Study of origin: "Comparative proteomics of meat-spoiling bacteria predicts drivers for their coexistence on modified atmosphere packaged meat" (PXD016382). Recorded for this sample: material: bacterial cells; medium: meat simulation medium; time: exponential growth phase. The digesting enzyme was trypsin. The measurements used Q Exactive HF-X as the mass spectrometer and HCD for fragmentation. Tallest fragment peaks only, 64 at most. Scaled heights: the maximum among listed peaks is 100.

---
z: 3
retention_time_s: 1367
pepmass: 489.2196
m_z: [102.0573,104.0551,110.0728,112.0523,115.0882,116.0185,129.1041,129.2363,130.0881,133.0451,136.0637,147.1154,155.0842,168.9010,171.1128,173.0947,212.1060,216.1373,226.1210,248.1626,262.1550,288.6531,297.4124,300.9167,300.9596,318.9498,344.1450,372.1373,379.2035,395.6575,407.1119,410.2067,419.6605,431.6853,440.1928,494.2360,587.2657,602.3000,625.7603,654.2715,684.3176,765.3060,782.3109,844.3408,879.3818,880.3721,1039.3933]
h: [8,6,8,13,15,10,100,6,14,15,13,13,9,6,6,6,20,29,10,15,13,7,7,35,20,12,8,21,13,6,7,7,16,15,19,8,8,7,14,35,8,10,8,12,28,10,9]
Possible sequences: {"SKPNC[Carbamidomethyl]PQC[Carbamidomethyl]DMTK": "confident"}
Modified residues: carbamidomethylation on C5 and carbamidomethylation on C8; Formula: C57H96N18O21S3; Calculated mass: 1464.6160 Da; Precursor mass error: +14.3 ppm; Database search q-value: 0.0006; Order taken from the database: S1-K2, P3-N4
Ions assigned:
y1	147.1154
y2	248.1626
y3	379.2035
y4	494.2360
y5	654.2715
y6	782.3109
y7	879.3818
y7^2+	440.1928
y8	1039.3933
y10^2+	625.7603
b2	216.1373
b5	587.2657
b6	684.3176
y1-H2O	129.1041
y1-NH3	130.0881
y6-NH3	765.3060
y7-NH3^2+	431.6853
b4-NH3	410.2067
int(PNC[Carbamidomethyl])	372.1373
int(C[Carbamidomethyl]DM)	407.1119
Imm-M	104.0551
Imm-C(cam)	133.0451